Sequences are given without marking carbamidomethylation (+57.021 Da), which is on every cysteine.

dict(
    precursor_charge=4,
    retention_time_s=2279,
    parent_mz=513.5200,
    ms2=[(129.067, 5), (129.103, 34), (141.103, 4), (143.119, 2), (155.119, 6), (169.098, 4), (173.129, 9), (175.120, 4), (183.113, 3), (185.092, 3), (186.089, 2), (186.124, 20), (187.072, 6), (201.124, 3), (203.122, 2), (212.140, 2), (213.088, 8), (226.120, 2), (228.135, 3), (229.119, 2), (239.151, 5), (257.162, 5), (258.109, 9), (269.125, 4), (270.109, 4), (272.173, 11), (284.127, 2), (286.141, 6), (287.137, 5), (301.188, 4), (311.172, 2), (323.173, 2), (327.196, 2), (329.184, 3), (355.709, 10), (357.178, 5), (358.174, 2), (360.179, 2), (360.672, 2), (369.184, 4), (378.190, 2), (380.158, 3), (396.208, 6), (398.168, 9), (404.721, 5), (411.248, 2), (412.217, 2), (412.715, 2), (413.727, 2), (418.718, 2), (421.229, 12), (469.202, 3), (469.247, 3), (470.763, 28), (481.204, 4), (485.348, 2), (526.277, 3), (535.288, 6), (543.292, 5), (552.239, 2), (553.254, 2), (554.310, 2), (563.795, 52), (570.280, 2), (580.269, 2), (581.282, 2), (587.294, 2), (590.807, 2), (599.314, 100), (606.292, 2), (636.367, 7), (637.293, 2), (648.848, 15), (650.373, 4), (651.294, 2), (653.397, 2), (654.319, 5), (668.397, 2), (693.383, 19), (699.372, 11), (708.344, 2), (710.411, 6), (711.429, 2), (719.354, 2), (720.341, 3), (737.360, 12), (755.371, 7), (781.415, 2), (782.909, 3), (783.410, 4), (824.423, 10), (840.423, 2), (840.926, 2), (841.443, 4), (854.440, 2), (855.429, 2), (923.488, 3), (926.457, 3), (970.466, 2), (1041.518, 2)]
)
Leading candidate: GKAPDGQTVAGEVMGPQRPR (almost certain, 99%)
Modifications: none
Chemical formula: C85H143N29O28S
Cleavages seen: 14 of 19
Protein: WD repeat-containing protein 44 (WDR44, Q5JSH3)
Location: 322-341
Organism: Homo sapiens
Peak annotations: 599.314 y11^2, 563.795 y10^2, 470.763 y8^2, 186.124 b2, 693.383 y6-17, 648.848 y12^2, 737.360 b8-18, 421.229 y7^2, 699.372 y13^2, 272.173 y2, 824.423 y7-17, 355.709 y6^2, 258.109 int(AGE), 173.129 int(TV-28), 398.168 int(PDGQ), 213.088 int(PD), 755.371 b8, 636.367 y5-17, 710.411 y6, 535.288 y9^2, 187.072 int(GE), 286.141 int(GEV), 287.137 int(GQT), 257.162 b3, 129.067 int(AG), 357.178 int(VAGE), 654.319 b7, 239.151 b3-18, 175.120 y1, 169.098 b2-17, 269.125 int(GQT-18), 783.410 y15-18^2+i, 270.109 int(PDG), 841.443 y7, 369.184 b8-18^2, 201.124 int(TV), 782.909 y15-18^2, 185.092 int(PD-28), 329.184 int(QTV), 228.135 int(VAG), 469.247 b5, 526.277 y9-18^2, 923.488 y8-17, 183.113 int(TV-18), 840.926 y16-18^2+i, 327.196 y5^2, 226.120 b5-18^2, 590.807 y11-17^2, 418.718 b9-18^2, 412.715 y7-17^2, 284.127 int(APD), 186.089 int(GQ), 229.119 int(EV), 840.423 y16-18^2, 311.172 int(QTV-18), 637.293 b7-17, 854.440 b9, 378.190 b8^2, 411.248 y3-17

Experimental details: Sample: Homo sapiens. Spectra were acquired by HCD fragmentation.